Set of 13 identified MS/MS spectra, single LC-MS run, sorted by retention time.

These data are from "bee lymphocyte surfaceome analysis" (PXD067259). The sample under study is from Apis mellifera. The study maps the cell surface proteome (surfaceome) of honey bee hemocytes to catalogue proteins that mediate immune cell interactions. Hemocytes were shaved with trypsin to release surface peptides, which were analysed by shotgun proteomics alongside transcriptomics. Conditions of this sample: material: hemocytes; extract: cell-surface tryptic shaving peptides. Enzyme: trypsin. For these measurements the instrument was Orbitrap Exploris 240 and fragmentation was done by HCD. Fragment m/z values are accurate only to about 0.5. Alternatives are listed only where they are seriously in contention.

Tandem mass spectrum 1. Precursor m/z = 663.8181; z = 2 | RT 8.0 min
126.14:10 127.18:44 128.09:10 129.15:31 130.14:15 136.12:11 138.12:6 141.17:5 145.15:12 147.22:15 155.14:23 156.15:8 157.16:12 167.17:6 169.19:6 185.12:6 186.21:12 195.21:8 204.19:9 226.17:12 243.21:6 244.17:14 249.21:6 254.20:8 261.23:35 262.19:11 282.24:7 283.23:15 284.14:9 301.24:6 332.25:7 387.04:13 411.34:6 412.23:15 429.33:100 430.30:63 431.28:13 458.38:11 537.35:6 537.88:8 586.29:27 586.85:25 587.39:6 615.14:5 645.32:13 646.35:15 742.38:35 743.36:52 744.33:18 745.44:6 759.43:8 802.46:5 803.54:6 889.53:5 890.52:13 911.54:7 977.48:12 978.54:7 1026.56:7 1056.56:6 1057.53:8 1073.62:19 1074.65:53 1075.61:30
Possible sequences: {"VGPPSSGNSDPANK": "99%"}
Mods: none
Peak annotations:
126.14 10 ?
127.18 44 ?
128.09 10 ?
129.15 31 a2
130.14 15 ?
136.12 11 ?
138.12 6 ?
141.17 5 ?
145.15 12 ?
147.22 15 y1
155.14 23 ?
156.15 8 ?
157.16 12 b2
167.17 6 ?
169.19 6 ?
185.12 6 ?
186.21 12 ?
195.21 8 ?
204.19 9 ?
226.17 12 a3
243.21 6 y2-H2O
244.17 14 y2-NH3
249.21 6 ?
254.20 8 b3
261.23 35 y2
262.19 11 ?
282.24 7 ?
283.23 15 ?
284.14 9 ?
301.24 6 ?
332.25 7 y3
387.04 13 ?
411.34 6 y4-H2O
412.23 15 y4-NH3
429.33 100 y4
430.30 63 ?
431.28 13 ?
458.38 11 ?
537.35 6 y11++
537.88 8 ?
586.29 27 ?
586.85 25 ?
587.39 6 ?
615.14 5 ?
645.32 13 ?
646.35 15 ?
742.38 35 ?
743.36 52 ?
744.33 18 ?
745.44 6 ?
759.43 8 ?
802.46 5 y8
803.54 6 ?
889.53 5 y9
890.52 13 ?
911.54 7 ?
977.48 12 b11-H2O
978.54 7 ?
1026.56 7 ?
1056.56 6 y11-NH3
1057.53 8 ?
1073.62 19 y11
1074.65 53 ?
1075.61 30 ?

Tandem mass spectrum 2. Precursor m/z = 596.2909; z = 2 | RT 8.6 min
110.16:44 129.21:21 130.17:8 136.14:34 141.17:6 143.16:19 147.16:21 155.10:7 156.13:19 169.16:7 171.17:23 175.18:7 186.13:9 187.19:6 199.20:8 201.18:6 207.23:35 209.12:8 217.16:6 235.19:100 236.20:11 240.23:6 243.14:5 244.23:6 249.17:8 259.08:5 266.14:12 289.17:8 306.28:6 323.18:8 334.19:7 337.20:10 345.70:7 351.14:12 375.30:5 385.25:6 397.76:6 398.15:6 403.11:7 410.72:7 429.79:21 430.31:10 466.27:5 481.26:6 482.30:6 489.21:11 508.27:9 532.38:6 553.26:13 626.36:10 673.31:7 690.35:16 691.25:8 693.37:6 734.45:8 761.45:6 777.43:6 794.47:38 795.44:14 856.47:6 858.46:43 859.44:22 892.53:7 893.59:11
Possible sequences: {"VAESATEEEVK": "90%"}
Mods: none
Peak annotations:
110.16 44 ?
129.21 21 y1-H2O
130.17 8 ?
136.14 34 ?
141.17 6 ?
143.16 19 a2
147.16 21 y1
155.10 7 ?
156.13 19 ?
169.16 7 ?
171.17 23 b2
175.18 7 ?
186.13 9 ?
187.19 6 ?
199.20 8 ?
201.18 6 ?
207.23 35 ?
209.12 8 ?
217.16 6 ?
235.19 100 ?
236.20 11 ?
240.23 6 ?
243.14 5 ?
244.23 6 ?
249.17 8 ?
259.08 5 ?
266.14 12 ?
289.17 8 ?
306.28 6 ?
323.18 8 ?
334.19 7 ?
337.20 10 ?
345.70 7 ?
351.14 12 ?
375.30 5 y3
385.25 6 ?
397.76 6 ?
398.15 6 ?
403.11 7 ?
410.72 7 ?
429.79 21 ?
430.31 10 a5
466.27 5 ?
481.26 6 ?
482.30 6 ?
489.21 11 ?
508.27 9 ?
532.38 6 ?
553.26 13 ?
626.36 10 ?
673.31 7 ?
690.35 16 ?
691.25 8 ?
693.37 6 ?
734.45 8 y6
761.45 6 ?
777.43 6 ?
794.47 38 ?
795.44 14 ?
856.47 6 ?
858.46 43 ?
859.44 22 ?
892.53 7 y8
893.59 11 ?

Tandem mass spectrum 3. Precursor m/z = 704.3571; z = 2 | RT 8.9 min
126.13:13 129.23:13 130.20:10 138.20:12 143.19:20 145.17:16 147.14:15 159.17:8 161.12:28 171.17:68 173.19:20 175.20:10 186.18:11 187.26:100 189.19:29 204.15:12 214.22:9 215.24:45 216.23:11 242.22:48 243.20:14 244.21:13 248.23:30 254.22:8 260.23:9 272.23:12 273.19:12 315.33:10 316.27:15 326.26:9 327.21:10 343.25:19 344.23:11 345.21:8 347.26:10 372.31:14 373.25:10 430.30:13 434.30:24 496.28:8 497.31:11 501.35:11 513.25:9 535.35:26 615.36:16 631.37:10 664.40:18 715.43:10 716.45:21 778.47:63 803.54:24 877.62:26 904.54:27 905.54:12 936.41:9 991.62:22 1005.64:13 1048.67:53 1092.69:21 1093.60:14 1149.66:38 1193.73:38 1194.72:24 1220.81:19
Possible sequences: {"TITSTTSTNASPAR": "99%"}
Mods: none
Peak annotations:
126.13 13 ?
129.23 13 ?
130.20 10 ?
138.20 12 ?
143.19 20 ?
145.17 16 ?
147.14 15 ?
159.17 8 ?
161.12 28 ?
171.17 68 ?
173.19 20 ?
175.20 10 y1
186.18 11 ?
187.26 100 a2
189.19 29 ?
204.15 12 ?
214.22 9 ?
215.24 45 b2
216.23 11 ?
242.22 48 ?
243.20 14 ?
244.21 13 ?
248.23 30 ?
254.22 8 ?
260.23 9 ?
272.23 12 ?
273.19 12 ?
315.33 10 ?
316.27 15 b3
326.26 9 y3-NH3
327.21 10 ?
343.25 19 y3
344.23 11 ?
345.21 8 ?
347.26 10 ?
372.31 14 ?
373.25 10 ?
430.30 13 y4
434.30 24 ?
496.28 8 ?
497.31 11 ?
501.35 11 y5
513.25 9 ?
535.35 26 ?
615.36 16 y6
631.37 10 ?
664.40 18 a7
715.43 10 ?
716.45 21 y7
778.47 63 ?
803.54 24 y8
877.62 26 ?
904.54 27 y9
905.54 12 y9 isotope
936.41 9 ?
991.62 22 ?
1005.64 13 y10
1048.67 53 b11-NH3
1092.69 21 y11
1093.60 14 y11 isotope
1149.66 38 ?
1193.73 38 y12
1194.72 24 y12 isotope
1220.81 19 ?

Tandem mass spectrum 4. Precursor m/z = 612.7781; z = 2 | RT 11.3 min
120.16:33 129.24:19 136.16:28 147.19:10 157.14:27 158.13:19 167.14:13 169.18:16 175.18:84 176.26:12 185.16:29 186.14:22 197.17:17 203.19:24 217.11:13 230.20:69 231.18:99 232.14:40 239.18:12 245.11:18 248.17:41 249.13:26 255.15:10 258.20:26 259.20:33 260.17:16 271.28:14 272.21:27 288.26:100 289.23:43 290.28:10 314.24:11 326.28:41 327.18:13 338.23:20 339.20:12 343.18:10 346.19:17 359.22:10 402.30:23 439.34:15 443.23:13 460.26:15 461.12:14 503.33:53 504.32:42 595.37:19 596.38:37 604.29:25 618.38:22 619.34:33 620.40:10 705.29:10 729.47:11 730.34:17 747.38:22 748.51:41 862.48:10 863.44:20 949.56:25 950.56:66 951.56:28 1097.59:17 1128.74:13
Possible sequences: {"QFSDEDTINR": "99%"}
Mods: none
Peak annotations:
120.16 33 Imm-F
129.24 19 ?
136.16 28 ?
147.19 10 ?
157.14 27 y1-H2O
158.13 19 ?
167.14 13 ?
169.18 16 ?
175.18 84 y1
176.26 12 ?
185.16 29 ?
186.14 22 ?
197.17 17 ?
203.19 24 ?
217.11 13 ?
230.20 69 ?
231.18 99 ?
232.14 40 ?
239.18 12 ?
245.11 18 ?
248.17 41 a2
249.13 26 ?
255.15 10 ?
258.20 26 b2-H2O
259.20 33 b2-NH3
260.17 16 ?
271.28 14 y2-H2O
272.21 27 y2-NH3
288.26 100 ?
289.23 43 ?
290.28 10 ?
314.24 11 ?
326.28 41 ?
327.18 13 ?
338.23 20 ?
339.20 12 ?
343.18 10 ?
346.19 17 b3-NH3
359.22 10 ?
402.30 23 y3
439.34 15 ?
443.23 13 ?
460.26 15 b4-H2O
461.12 14 ?
503.33 53 y4
504.32 42 ?
595.37 19 ?
596.38 37 ?
604.29 25 ?
618.38 22 y5
619.34 33 ?
620.40 10 ?
705.29 10 b6-NH3
729.47 11 y6-H2O
730.34 17 y6-NH3
747.38 22 y6
748.51 41 ?
862.48 10 y7
863.44 20 ?
949.56 25 y8
950.56 66 ?
951.56 28 ?
1097.59 17 ?
1128.74 13 ?

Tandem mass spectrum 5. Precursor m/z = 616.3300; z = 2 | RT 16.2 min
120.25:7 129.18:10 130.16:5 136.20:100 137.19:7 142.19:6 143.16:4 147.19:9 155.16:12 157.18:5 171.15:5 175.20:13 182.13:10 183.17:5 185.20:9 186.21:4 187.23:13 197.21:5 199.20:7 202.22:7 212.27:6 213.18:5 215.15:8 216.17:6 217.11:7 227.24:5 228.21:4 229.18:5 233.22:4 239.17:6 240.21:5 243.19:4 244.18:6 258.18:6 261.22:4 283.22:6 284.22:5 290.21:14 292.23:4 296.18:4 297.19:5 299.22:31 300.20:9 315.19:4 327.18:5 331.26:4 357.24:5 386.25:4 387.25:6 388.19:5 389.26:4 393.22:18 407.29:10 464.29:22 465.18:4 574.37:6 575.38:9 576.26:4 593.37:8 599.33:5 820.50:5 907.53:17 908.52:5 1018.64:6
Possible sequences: {"LTSENLGLQEK": "90%"}
Mods: none
Peak annotations:
120.25 7 ?
129.18 10 y1-H2O
130.16 5 ?
136.20 100 ?
137.19 7 ?
142.19 6 ?
143.16 4 ?
147.19 9 y1
155.16 12 ?
157.18 5 ?
171.15 5 ?
175.20 13 ?
182.13 10 ?
183.17 5 ?
185.20 9 ?
186.21 4 ?
187.23 13 a2
197.21 5 b2-H2O
199.20 7 ?
202.22 7 ?
212.27 6 ?
213.18 5 ?
215.15 8 b2
216.17 6 ?
217.11 7 ?
227.24 5 ?
228.21 4 ?
229.18 5 ?
233.22 4 ?
239.17 6 ?
240.21 5 ?
243.19 4 ?
244.18 6 ?
258.18 6 y2-H2O
261.22 4 ?
283.22 6 ?
284.22 5 ?
290.21 14 ?
292.23 4 ?
296.18 4 ?
297.19 5 ?
299.22 31 ?
300.20 9 ?
315.19 4 ?
327.18 5 ?
331.26 4 ?
357.24 5 ?
386.25 4 y3-H2O
387.25 6 y3-NH3
388.19 5 ?
389.26 4 ?
393.22 18 ?
407.29 10 ?
464.29 22 ?
465.18 4 ?
574.37 6 y5
575.38 9 ?
576.26 4 ?
593.37 8 ?
599.33 5 ?
820.50 5 ?
907.53 17 ?
908.52 5 ?
1018.64 6 ?

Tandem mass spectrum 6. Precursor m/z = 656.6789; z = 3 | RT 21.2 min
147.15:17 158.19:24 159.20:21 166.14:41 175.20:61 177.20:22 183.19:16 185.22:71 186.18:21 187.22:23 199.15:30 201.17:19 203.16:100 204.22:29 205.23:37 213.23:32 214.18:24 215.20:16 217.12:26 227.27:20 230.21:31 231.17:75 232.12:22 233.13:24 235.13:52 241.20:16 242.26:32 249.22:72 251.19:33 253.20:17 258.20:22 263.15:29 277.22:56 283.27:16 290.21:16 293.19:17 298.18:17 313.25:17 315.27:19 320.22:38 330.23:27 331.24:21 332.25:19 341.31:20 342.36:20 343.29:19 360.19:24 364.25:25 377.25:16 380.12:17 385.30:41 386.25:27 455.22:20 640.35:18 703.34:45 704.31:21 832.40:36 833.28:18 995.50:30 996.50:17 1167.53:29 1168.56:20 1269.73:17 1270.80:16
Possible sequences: {"MVVIQEGPSQEQEKPLR": "90%"}
Mods: none
Peak annotations:
147.15 17 ?
158.19 24 y1-NH3
159.20 21 ?
166.14 41 ?
175.20 61 y1
177.20 22 ?
183.19 16 ?
185.22 71 ?
186.18 21 ?
187.22 23 ?
199.15 30 ?
201.17 19 ?
203.16 100 a2
204.22 29 ?
205.23 37 ?
213.23 32 ?
214.18 24 ?
215.20 16 ?
217.12 26 ?
227.27 20 ?
230.21 31 ?
231.17 75 b2
232.12 22 ?
233.13 24 ?
235.13 52 ?
241.20 16 ?
242.26 32 ?
249.22 72 ?
251.19 33 ?
253.20 17 ?
258.20 22 ?
263.15 29 ?
277.22 56 ?
283.27 16 ?
290.21 16 ?
293.19 17 ?
298.18 17 ?
313.25 17 ?
315.27 19 ?
320.22 38 ?
330.23 27 b3
331.24 21 ?
332.25 19 ?
341.31 20 ?
342.36 20 ?
343.29 19 ?
360.19 24 ?
364.25 25 ?
377.25 16 ?
380.12 17 ?
385.30 41 y3
386.25 27 ?
455.22 20 ?
640.35 18 ?
703.34 45 ?
704.31 21 ?
832.40 36 ?
833.28 18 ?
995.50 30 ?
996.50 17 ?
1167.53 29 ?
1168.56 20 ?
1269.73 17 ?
1270.80 16 ?

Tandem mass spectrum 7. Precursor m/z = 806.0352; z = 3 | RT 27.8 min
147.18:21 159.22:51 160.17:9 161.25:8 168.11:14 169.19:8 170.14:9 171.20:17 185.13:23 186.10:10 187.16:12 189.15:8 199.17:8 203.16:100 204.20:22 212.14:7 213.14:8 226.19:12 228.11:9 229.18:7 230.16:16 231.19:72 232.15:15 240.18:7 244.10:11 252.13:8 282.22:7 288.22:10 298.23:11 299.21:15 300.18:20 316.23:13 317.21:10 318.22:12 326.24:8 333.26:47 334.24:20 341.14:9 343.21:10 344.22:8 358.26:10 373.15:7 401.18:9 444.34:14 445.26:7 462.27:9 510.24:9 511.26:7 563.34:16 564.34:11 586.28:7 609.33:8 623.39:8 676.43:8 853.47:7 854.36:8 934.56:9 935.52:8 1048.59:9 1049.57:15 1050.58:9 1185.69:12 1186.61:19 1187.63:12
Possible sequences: {"TESTQNDLNEVHNEEITEWK": "99%"}
Mods: none
Peak annotations:
147.18 21 y1
159.22 51 Imm-W
160.17 9 ?
161.25 8 ?
168.11 14 ?
169.19 8 ?
170.14 9 ?
171.20 17 ?
185.13 23 ?
186.10 10 ?
187.16 12 ?
189.15 8 ?
199.17 8 ?
203.16 100 a2
204.20 22 ?
212.14 7 ?
213.14 8 b2-H2O
226.19 12 ?
228.11 9 ?
229.18 7 ?
230.16 16 ?
231.19 72 b2
232.15 15 ?
240.18 7 ?
244.10 11 ?
252.13 8 ?
282.22 7 y4++
288.22 10 ?
298.23 11 ?
299.21 15 ?
300.18 20 b3-H2O
316.23 13 y2-NH3
317.21 10 ?
318.22 12 b3
326.24 8 ?
333.26 47 y2
334.24 20 ?
341.14 9 ?
343.21 10 ?
344.22 8 ?
358.26 10 ?
373.15 7 ?
401.18 9 b4-H2O
444.34 14 y3-H2O
445.26 7 ?
462.27 9 y3
510.24 9 y12+++
511.26 7 ?
563.34 16 y4
564.34 11 ?
586.28 7 y14+++
609.33 8 ?
623.39 8 ?
676.43 8 y5
853.47 7 ?
854.36 8 ?
934.56 9 y7
935.52 8 ?
1048.59 9 y8
1049.57 15 ?
1050.58 9 ?
1185.69 12 y9
1186.61 19 ?
1187.63 12 ?

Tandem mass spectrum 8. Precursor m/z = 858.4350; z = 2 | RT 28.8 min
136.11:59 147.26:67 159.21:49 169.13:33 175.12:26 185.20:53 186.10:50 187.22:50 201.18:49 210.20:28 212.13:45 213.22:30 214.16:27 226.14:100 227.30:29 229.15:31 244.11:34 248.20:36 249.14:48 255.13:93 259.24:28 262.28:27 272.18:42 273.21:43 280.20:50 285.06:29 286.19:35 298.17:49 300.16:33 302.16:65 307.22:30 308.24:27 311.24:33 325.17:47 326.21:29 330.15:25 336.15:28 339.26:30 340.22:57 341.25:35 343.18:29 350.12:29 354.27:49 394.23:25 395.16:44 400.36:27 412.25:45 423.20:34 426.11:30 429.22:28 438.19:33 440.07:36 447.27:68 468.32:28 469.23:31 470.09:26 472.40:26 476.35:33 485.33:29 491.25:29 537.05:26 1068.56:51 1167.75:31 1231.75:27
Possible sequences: {"GQSVIVSM[+15.9949]ADHVLDTK": "90%"}
Mods: oxidation on M8
Peak annotations:
136.11 59 ?
147.26 67 y1
159.21 49 ?
169.13 33 b2-NH3
175.12 26 ?
185.20 53 ?
186.10 50 ?
187.22 50 ?
201.18 49 ?
210.20 28 ?
212.13 45 ?
213.22 30 ?
214.16 27 ?
226.14 100 ?
227.30 29 ?
229.15 31 ?
244.11 34 ?
248.20 36 y2
249.14 48 ?
255.13 93 b3-H2O
259.24 28 ?
262.28 27 ?
272.18 42 ?
273.21 43 b3
280.20 50 ?
285.06 29 ?
286.19 35 ?
298.17 49 ?
300.16 33 ?
302.16 65 ?
307.22 30 ?
308.24 27 ?
311.24 33 ?
325.17 47 ?
326.21 29 ?
330.15 25 ?
336.15 28 ?
339.26 30 ?
340.22 57 ?
341.25 35 ?
343.18 29 ?
350.12 29 ?
354.27 49 b4-H2O
394.23 25 ?
395.16 44 ?
400.36 27 ?
412.25 45 ?
423.20 34 ?
426.11 30 ?
429.22 28 ?
438.19 33 ?
440.07 36 ?
447.27 68 ?
468.32 28 b5-NH3
469.23 31 ?
470.09 26 ?
472.40 26 ?
476.35 33 y4
485.33 29 b5
491.25 29 ?
537.05 26 ?
1068.56 51 ?
1167.75 31 ?
1231.75 27 y11

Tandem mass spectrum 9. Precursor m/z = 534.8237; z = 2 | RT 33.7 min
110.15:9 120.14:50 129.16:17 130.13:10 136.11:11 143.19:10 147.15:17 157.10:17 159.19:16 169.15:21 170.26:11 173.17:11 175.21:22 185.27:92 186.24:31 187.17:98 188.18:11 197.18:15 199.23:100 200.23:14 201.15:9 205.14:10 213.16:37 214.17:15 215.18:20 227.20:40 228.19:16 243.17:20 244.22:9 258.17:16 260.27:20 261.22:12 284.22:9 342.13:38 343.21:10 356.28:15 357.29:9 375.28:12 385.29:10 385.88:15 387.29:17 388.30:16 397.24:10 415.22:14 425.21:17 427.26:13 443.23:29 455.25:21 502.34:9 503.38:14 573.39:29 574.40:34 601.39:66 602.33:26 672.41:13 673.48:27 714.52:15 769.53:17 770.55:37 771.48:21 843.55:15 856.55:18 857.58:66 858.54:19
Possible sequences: {"LVSPVADVLR": "90%"}
Mods: none
Peak annotations:
110.15 9 ?
120.14 50 ?
129.16 17 ?
130.13 10 ?
136.11 11 ?
143.19 10 ?
147.15 17 ?
157.10 17 y1-H2O
159.19 16 ?
169.15 21 ?
170.26 11 ?
173.17 11 ?
175.21 22 y1
185.27 92 a2
186.24 31 ?
187.17 98 ?
188.18 11 ?
197.18 15 ?
199.23 100 ?
200.23 14 ?
201.15 9 ?
205.14 10 ?
213.16 37 b2
214.17 15 ?
215.18 20 ?
227.20 40 ?
228.19 16 ?
243.17 20 ?
244.22 9 ?
258.17 16 ?
260.27 20 ?
261.22 12 ?
284.22 9 ?
342.13 38 ?
343.21 10 ?
356.28 15 ?
357.29 9 ?
375.28 12 ?
385.29 10 y7++
385.88 15 ?
387.29 17 y3
388.30 16 ?
397.24 10 b4
415.22 14 ?
425.21 17 ?
427.26 13 ?
443.23 29 ?
455.25 21 ?
502.34 9 y4
503.38 14 ?
573.39 29 y5
574.40 34 ?
601.39 66 ?
602.33 26 ?
672.41 13 y6
673.48 27 ?
714.52 15 ?
769.53 17 y7
770.55 37 ?
771.48 21 ?
843.55 15 ?
856.55 18 y8
857.58 66 ?
858.54 19 ?

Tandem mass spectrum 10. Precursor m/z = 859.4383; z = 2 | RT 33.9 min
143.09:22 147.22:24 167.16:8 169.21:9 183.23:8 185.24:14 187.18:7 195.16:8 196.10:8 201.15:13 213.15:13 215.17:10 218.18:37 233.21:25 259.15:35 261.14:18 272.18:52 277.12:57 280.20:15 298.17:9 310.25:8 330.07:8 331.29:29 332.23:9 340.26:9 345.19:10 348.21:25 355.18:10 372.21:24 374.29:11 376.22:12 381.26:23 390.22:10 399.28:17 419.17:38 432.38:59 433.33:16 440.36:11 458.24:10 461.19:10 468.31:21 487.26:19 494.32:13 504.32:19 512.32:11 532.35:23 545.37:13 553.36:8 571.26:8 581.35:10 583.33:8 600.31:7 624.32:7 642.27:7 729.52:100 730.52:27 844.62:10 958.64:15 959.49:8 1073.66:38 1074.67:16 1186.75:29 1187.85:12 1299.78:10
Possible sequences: {"AAEM[+15.9949]LLDNDPSITLAK": "99%"}
Mods: oxidation on M4
Peak annotations:
143.09 22 b2
147.22 24 y1
167.16 8 ?
169.21 9 ?
183.23 8 ?
185.24 14 ?
187.18 7 ?
195.16 8 ?
196.10 8 ?
201.15 13 y2-NH3
213.15 13 ?
215.17 10 ?
218.18 37 y2
233.21 25 ?
259.15 35 ?
261.14 18 ?
272.18 52 b3
277.12 57 ?
280.20 15 ?
298.17 9 ?
310.25 8 ?
330.07 8 ?
331.29 29 y3
332.23 9 ?
340.26 9 ?
345.19 10 ?
348.21 25 ?
355.18 10 ?
372.21 24 ?
374.29 11 ?
376.22 12 ?
381.26 23 ?
390.22 10 ?
399.28 17 ?
419.17 38 b4
432.38 59 y4
433.33 16 y4 isotope
440.36 11 ?
458.24 10 ?
461.19 10 ?
468.31 21 ?
487.26 19 ?
494.32 13 ?
504.32 19 a5
512.32 11 ?
532.35 23 b5
545.37 13 y5
553.36 8 ?
571.26 8 ?
581.35 10 ?
583.33 8 ?
600.31 7 ?
624.32 7 ?
642.27 7 ?
729.52 100 y7
730.52 27 y7 isotope
844.62 10 y8
958.64 15 y9
959.49 8 y9 isotope
1073.66 38 y10
1074.67 16 y10 isotope
1186.75 29 y11
1187.85 12 y11 isotope
1299.78 10 y12

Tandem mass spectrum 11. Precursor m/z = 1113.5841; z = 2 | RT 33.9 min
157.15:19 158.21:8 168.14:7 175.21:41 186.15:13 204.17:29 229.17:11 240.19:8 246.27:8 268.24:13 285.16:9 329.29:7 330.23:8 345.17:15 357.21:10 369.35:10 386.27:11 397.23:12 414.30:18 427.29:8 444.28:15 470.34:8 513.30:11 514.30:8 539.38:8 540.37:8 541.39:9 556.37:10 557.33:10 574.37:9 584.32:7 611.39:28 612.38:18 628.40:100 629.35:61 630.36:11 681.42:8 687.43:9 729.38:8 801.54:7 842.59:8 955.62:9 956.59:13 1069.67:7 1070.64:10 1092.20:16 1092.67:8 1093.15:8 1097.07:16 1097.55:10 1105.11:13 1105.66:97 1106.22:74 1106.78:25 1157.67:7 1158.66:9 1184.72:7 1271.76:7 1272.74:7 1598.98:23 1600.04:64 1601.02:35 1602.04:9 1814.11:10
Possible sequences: {"RQEVDTLLNNQNNILNTAR": "99%"}
Mods: none
Peak annotations:
157.15 19 y1-H2O
158.21 8 ?
168.14 7 ?
175.21 41 y1
186.15 13 ?
204.17 29 ?
229.17 11 y2-NH3
240.19 8 ?
246.27 8 y2
268.24 13 b2-NH3
285.16 9 b2
329.29 7 y3-H2O
330.23 8 y3-NH3
345.17 15 ?
357.21 10 ?
369.35 10 ?
386.27 11 a3
397.23 12 b3-NH3
414.30 18 b3
427.29 8 ?
444.28 15 y4-NH3
470.34 8 ?
513.30 11 b4
514.30 8 ?
539.38 8 ?
540.37 8 ?
541.39 9 ?
556.37 10 y5-H2O
557.33 10 y5-NH3
574.37 9 y5
584.32 7 ?
611.39 28 b5-NH3
612.38 18 ?
628.40 100 b5
629.35 61 ?
630.36 11 ?
681.42 8 ?
687.43 9 y6
729.38 8 b6
801.54 7 y7
842.59 8 b7
955.62 9 b8
956.59 13 ?
1069.67 7 b9
1070.64 10 ?
1092.20 16 ?
1092.67 8 ?
1093.15 8 ?
1097.07 16 ?
1097.55 10 ?
1105.11 13 ?
1105.66 97 ?
1106.22 74 ?
1106.78 25 ?
1157.67 7 y10
1158.66 9 ?
1184.72 7 ?
1271.76 7 y11
1272.74 7 ?
1598.98 23 y14
1600.04 64 ?
1601.02 35 ?
1602.04 9 ?
1814.11 10 ?

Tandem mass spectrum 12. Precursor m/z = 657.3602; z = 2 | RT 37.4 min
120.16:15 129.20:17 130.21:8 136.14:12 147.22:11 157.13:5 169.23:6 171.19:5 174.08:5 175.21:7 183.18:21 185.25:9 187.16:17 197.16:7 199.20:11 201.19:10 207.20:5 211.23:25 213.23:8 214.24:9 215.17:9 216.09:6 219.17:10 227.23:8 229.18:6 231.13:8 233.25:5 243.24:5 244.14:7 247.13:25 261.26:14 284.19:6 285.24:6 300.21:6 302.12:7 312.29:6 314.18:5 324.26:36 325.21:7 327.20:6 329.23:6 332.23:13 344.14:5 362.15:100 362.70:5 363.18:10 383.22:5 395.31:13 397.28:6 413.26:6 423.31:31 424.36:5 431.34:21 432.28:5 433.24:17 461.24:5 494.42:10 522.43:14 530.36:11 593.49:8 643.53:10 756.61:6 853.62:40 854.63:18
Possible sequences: {"MDDVPILVVANK": "99%"}
Mods: none
Peak annotations:
120.16 15 ?
129.20 17 y1-H2O
130.21 8 ?
136.14 12 ?
147.22 11 y1
157.13 5 ?
169.23 6 ?
171.19 5 ?
174.08 5 ?
175.21 7 ?
183.18 21 ?
185.25 9 ?
187.16 17 ?
197.16 7 ?
199.20 11 ?
201.19 10 ?
207.20 5 ?
211.23 25 ?
213.23 8 ?
214.24 9 ?
215.17 9 ?
216.09 6 ?
219.17 10 a2
227.23 8 ?
229.18 6 b2-H2O
231.13 8 ?
233.25 5 ?
243.24 5 y2-H2O
244.14 7 y2-NH3
247.13 25 b2
261.26 14 y2
284.19 6 ?
285.24 6 ?
300.21 6 ?
302.12 7 ?
312.29 6 ?
314.18 5 y3-H2O
324.26 36 ?
325.21 7 ?
327.20 6 ?
329.23 6 ?
332.23 13 y3
344.14 5 b3-H2O
362.15 100 b3
362.70 5 ?
363.18 10 ?
383.22 5 ?
395.31 13 ?
397.28 6 ?
413.26 6 y4-H2O
423.31 31 ?
424.36 5 ?
431.34 21 y4
432.28 5 y4 isotope
433.24 17 a4
461.24 5 b4
494.42 10 ?
522.43 14 ?
530.36 11 y5
593.49 8 ?
643.53 10 y6
756.61 6 y7
853.62 40 y8
854.63 18 y8 isotope

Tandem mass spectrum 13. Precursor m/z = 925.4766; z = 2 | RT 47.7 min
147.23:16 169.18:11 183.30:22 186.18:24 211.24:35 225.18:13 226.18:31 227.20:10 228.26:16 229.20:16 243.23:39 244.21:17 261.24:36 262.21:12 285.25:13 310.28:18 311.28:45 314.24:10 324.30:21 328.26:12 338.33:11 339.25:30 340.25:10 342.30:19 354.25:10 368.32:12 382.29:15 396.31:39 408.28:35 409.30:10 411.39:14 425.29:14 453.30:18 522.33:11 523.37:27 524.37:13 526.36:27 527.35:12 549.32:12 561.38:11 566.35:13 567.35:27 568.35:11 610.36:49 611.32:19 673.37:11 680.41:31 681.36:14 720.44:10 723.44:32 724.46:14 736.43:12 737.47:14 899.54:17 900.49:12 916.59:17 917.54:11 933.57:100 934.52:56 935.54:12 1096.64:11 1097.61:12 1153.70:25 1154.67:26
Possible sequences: {"QGGLGGNLGYPLLSDFNK": "99%"}
Mods: none
Peak annotations:
147.23 16 y1
169.18 11 b2-NH3
183.30 22 ?
186.18 24 b2
211.24 35 ?
225.18 13 b3-H2O
226.18 31 b3-NH3
227.20 10 ?
228.26 16 ?
229.20 16 ?
243.23 39 b3
244.21 17 ?
261.24 36 y2
262.21 12 ?
285.25 13 ?
310.28 18 ?
311.28 45 ?
314.24 10 ?
324.30 21 ?
328.26 12 a4
338.33 11 b4-H2O
339.25 30 b4-NH3
340.25 10 ?
342.30 19 ?
354.25 10 ?
368.32 12 ?
382.29 15 ?
396.31 39 b5-NH3
408.28 35 y3
409.30 10 y3 isotope
411.39 14 ?
425.29 14 ?
453.30 18 b6-NH3
522.33 11 ?
523.37 27 y4
524.37 13 y4 isotope
526.36 27 ?
527.35 12 ?
549.32 12 ?
561.38 11 ?
566.35 13 b7-H2O
567.35 27 b7-NH3
568.35 11 b7-NH3 isotope
610.36 49 y5
611.32 19 y5 isotope
673.37 11 ?
680.41 31 b8-NH3
681.36 14 b8-NH3 isotope
720.44 10 ?
723.44 32 y6
724.46 14 y6 isotope
736.43 12 b9-H2O
737.47 14 b9-NH3
899.54 17 b10-H2O
900.49 12 ?
916.59 17 ?
917.54 11 ?
933.57 100 y8
934.52 56 y8 isotope
935.54 12 ?
1096.64 11 y9
1097.61 12 ?
1153.70 25 y10
1154.67 26 ?